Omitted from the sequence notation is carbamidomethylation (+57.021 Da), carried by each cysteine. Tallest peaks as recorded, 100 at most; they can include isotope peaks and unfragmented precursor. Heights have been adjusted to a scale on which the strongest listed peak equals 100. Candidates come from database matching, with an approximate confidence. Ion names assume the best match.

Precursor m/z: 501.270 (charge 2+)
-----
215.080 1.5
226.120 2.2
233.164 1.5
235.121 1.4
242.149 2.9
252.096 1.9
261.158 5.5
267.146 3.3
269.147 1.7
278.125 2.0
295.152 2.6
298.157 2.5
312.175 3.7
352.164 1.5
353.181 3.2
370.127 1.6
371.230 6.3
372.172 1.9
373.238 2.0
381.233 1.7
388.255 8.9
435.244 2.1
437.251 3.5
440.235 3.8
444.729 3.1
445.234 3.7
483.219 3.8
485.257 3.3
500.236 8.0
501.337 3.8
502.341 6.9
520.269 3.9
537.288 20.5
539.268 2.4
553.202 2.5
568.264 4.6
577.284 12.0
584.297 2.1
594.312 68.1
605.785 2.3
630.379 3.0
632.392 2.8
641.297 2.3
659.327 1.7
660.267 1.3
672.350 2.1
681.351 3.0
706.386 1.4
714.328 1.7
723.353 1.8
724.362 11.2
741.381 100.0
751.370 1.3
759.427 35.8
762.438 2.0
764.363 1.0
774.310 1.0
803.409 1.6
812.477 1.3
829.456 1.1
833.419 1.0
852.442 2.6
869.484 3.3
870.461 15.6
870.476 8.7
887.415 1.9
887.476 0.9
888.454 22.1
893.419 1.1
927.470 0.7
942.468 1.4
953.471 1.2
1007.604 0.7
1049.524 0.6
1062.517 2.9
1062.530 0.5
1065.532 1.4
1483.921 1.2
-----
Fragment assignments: 226.120 PQ internal; 233.164 a2; 261.158 b2; 269.147 y4 2+; 295.152 y2-NH3; 312.175 y2; 352.164 FFG internal; 440.235 y3; 444.729 y7 2+; 520.269 y4-NH3; 537.288 y4; 577.284 y5-NH3; 594.312 y5; 672.350 b6-H2O; 724.362 y6-NH3; 741.381 y6; 888.454 y7
ID: LFFGPQHR
Est. probability: 0.99
Modified residues: none
Source protein: Fermitin family homolog 3 (FERMT3, Q86UX7)
Position in protein: 91-98
Protein's organism: Homo sapiens
Precursor neutral mass: 1000.525 Da

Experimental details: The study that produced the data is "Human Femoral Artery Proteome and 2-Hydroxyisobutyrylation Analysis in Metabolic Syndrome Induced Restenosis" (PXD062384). The analysed material came from Homo sapiens. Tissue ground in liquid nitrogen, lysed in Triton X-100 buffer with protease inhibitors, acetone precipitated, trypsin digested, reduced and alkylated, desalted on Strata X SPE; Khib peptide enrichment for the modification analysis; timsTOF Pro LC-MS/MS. The protein sample was treated with trypsin for digestion. Instrument for these spectra: timsTOF Pro. Charge deconvolution was applied to those fragments whose charge was readable.